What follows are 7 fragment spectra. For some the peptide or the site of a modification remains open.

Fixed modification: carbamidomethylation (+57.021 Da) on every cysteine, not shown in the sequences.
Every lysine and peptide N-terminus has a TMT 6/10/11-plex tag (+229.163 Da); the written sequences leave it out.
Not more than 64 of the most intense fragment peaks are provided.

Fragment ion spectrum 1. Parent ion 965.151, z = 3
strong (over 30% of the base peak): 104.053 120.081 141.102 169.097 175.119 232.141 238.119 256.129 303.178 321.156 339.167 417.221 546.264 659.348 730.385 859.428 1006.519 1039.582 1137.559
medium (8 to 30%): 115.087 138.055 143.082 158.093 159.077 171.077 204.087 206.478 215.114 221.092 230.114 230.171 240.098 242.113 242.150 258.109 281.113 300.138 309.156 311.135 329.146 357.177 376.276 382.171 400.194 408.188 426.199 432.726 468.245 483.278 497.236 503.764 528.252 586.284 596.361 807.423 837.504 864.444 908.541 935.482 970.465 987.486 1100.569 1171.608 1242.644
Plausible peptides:
1) PSS(+79.97)LLGAAMPASTSAAALQEALENAGR, 60%
2) PS(+79.97)SLLGAAMPASTSAAALQEALENAGR, 40%
Same sequence; the site is what is uncertain.
Taxon: Homo sapiens
What each peak is under the best match: 175.119: y1; 232.141: y2; 303.178: y3; 417.221: y4; 546.264: y5; 659.348: y6; 730.385: y7; 859.428: y8; 987.486: y9; 1100.569: y10; 1171.608: y11; 1242.644: y12; 807.423: b5; 864.444: b6; 935.482: b7; 1006.519: b8; 1137.559: b9; 158.093: y1-NH3; 215.114: y2-NH3; 400.194: y4-NH3; 528.252: y5-H2O; 970.465: y9-NH3; 483.278: b3-H3PO4; 596.361: b4-H3PO4; 837.504: b7-H3PO4; 908.541: b8-H3PO4; 1039.582: b9-H3PO4; 115.087: int(AA-CO); 141.102: int(PA-CO); 143.082: int(AA); 159.077: int(AS); 169.097: int(PA); 230.114: int(SAA); 238.119: int(PAS-H2O); 240.098: int(QE-H2O); 242.150: int(LQ); 256.129: int(PAS); 258.109: int(QE); 300.138: int(AMP); 311.135: int(QEA-H2O); 329.146: int(QEA); 339.167: int(LEN-H2O); 357.177: int(LEN); 104.053: imm(M); 230.171: whole tag

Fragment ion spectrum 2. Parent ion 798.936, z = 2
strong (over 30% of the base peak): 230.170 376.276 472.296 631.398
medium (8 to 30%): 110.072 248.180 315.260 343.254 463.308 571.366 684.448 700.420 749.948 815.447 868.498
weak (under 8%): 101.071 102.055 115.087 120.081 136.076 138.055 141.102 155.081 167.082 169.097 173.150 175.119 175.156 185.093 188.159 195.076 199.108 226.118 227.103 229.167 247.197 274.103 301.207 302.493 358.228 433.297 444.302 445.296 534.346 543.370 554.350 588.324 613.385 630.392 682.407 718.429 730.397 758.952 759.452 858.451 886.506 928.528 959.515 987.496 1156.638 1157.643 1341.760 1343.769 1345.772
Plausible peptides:
1) IEVLDS(+79.97)PASK, 99%
Chemical formula: C62[13C]8H120N13[15N]2O24P
Taxon: Homo sapiens
What each peak is: 376.276: y1; 463.308: y2; 534.346: y3; 631.398: y4; 343.254: b1; 472.296: b2; 571.366: b3; 684.448: b4; 445.296: y2-H2O; 613.385: y4-H2O; 700.420: y5-H3PO4; 815.447: y6-H3PO4; 928.528: y7-H3PO4; 1156.638: y9-H3PO4; 868.498: b6-H3PO4; 315.260: a1; 444.302: a2; 543.370: a3; 749.948: precursor-H3PO4^2+; 141.102: int(PA-CO); 169.097: int(PA); 102.055: imm(E); 230.170: whole tag; 1157.643: y9-H3PO4 iso1

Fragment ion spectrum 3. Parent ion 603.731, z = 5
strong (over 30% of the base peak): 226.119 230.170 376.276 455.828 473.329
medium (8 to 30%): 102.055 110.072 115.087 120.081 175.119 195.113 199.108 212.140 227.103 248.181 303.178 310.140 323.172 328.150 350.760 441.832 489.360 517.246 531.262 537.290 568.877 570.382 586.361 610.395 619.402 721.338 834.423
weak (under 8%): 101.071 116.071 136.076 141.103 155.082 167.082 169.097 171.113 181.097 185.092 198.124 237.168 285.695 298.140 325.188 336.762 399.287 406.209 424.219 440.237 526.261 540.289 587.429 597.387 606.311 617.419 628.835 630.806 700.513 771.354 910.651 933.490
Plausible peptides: unknown

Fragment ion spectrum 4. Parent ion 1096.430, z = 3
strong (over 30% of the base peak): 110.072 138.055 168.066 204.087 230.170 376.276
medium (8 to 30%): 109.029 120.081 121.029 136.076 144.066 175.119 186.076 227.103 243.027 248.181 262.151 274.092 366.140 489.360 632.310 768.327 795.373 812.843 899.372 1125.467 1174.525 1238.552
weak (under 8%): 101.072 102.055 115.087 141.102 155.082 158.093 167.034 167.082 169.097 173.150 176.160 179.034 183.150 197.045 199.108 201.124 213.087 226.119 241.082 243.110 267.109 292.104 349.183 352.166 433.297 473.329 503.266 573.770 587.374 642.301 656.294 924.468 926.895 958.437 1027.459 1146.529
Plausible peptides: not identified

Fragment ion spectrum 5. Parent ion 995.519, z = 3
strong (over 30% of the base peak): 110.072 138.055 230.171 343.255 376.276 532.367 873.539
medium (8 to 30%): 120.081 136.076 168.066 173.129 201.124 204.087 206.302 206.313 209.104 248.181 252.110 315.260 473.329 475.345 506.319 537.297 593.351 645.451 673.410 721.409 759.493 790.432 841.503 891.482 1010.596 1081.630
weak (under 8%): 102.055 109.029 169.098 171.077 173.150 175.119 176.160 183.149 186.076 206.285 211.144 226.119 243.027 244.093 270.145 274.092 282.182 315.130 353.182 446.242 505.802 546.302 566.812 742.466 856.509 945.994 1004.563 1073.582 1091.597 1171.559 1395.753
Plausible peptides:
1) IYSQS(+79.97)TLSLSTVANEAHNNLGVK, 80%
2) IYSQST(+79.97)LSLSTVANEAHNNLGVK, 15%
Same sequence; the site is what is uncertain.
Taxon: Homo sapiens
What each peak is under the best match: 376.276: y1; 475.345: y2; 532.367: y3; 645.451: y4; 759.493: y5; 873.539: y6; 1010.596: y7; 505.802: y7^2+; 1081.630: y8; 1395.753: y11; 343.255: b1; 506.319: b2; 593.351: b3; 721.409: b4; 742.466: y5-NH3; 856.509: y6-NH3; 790.432: b5-H3PO4; 891.482: b6-H3PO4; 1004.563: b7-H3PO4; 1091.597: b8-H3PO4; 1171.559: b8-H2O; 315.260: a1; 173.129: int(LS-CO); 201.124: int(LS); 209.104: int(AH); 244.093: int(NE); 252.110: int(HN); 315.130: int(ANE); 102.055: imm(E); 110.072: imm(H); 136.076: imm(Y); 230.171: whole tag

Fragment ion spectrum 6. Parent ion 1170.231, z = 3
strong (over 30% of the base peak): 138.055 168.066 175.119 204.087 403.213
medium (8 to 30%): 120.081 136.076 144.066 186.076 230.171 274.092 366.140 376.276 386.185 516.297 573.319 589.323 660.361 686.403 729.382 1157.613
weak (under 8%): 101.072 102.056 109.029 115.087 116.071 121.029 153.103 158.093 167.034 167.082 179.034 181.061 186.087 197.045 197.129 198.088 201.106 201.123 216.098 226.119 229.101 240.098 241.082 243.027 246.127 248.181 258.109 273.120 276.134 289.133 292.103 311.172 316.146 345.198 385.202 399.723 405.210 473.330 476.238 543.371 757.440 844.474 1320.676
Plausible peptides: unassigned

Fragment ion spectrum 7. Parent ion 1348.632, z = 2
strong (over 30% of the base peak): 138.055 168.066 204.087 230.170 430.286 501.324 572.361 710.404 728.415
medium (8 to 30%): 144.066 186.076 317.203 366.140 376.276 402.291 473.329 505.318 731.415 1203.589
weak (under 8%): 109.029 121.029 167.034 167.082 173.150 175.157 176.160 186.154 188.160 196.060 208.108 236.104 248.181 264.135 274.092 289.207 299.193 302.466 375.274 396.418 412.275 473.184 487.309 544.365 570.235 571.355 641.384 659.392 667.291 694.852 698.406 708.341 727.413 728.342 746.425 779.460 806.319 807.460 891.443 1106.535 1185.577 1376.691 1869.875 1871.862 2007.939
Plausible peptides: no reliable match

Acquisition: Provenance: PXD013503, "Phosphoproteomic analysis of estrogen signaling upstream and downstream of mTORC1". The specimen is from Homo sapiens. Instrument used: Q Exactive.